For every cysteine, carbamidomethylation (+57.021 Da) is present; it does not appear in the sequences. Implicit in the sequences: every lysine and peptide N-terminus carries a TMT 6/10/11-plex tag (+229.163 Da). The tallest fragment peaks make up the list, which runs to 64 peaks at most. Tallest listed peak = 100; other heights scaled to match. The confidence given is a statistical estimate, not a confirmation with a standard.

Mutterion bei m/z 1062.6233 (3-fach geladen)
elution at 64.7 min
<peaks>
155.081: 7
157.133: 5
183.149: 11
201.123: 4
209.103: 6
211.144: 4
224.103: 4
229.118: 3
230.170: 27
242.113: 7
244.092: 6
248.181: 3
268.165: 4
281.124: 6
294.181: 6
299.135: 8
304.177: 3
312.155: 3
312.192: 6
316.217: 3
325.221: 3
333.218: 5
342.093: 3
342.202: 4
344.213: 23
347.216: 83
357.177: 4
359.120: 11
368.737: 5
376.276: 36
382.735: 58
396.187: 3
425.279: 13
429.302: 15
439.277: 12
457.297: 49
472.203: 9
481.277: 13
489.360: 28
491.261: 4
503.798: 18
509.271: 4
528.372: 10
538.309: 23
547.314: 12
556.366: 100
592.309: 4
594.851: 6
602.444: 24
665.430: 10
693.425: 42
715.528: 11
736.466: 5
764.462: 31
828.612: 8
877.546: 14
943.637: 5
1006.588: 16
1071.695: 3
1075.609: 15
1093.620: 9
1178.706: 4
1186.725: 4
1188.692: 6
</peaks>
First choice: NLVHAIESLPGSGPLTALDQDLLLLK [firm, 99%]
Mods: only the fixed ones
Chemical formula: C139[13C]8H247N33[15N]2O42
Calculated monoisotopic mass: 3184.8477 Da
Precursor error: +0.1 ppm
Intensity explained: 92%
Bonds covered: 16 of 25
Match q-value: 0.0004
Source protein: Oxysterol-binding protein (Osbpl10, F1LWM8)
Neutral mass: 3184.848 Da
Residues the ladder does not order: L9-L18
Interpreted peaks: 155.081 (internal PG), 183.149 (internal LP-CO), 201.123 (internal SL), 209.103 (internal HA), 211.144 (internal LP), 224.103 (internal PGS-H2O), 229.118 (internal LD), 230.170 (whole tag), 242.113 (internal PGS), 244.092 (internal DQ), 268.165 (internal LPG), 294.181 (internal PLT-H2O), 299.135 (internal PGSG), 312.192 (internal PLT), 316.217 (a1), 342.202 (internal DLL), 344.213 (b1), 347.216 (b4^2+), 357.177 (internal LDQ), 359.120 (internal DQD), 376.276 (y1), 382.735 (b5^2+), 396.187 (internal PGSGP), 429.302 (a2), 439.277 (b6^2+), 457.297 (b2), 472.203 (internal LDQD), 489.360 (y2), 503.798 (b7^2+), 509.271 (internal PGSGPL), 528.372 (a3), 538.309 (b8-H2O^2+), 547.314 (b8^2+), 556.366 (b3), 594.851 (b9-H2O^2+), 602.444 (y3), 665.430 (a4), 693.425 (b4), 715.528 (y4), 736.466 (a5), 764.462 (b5), 828.612 (y5), 877.546 (b6), 943.637 (y6), 1006.588 (b7), 1071.695 (y7), 1075.609 (b8-H2O), 1093.620 (b8), 1186.725 (y8), 1188.692 (b9-H2O)

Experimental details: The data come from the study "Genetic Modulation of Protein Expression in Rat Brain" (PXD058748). Sample species: Rattus norvegicus. Conditions of this sample: material: whole brain. The digestion used trypsin. Measured on Orbitrap Fusion (HCD).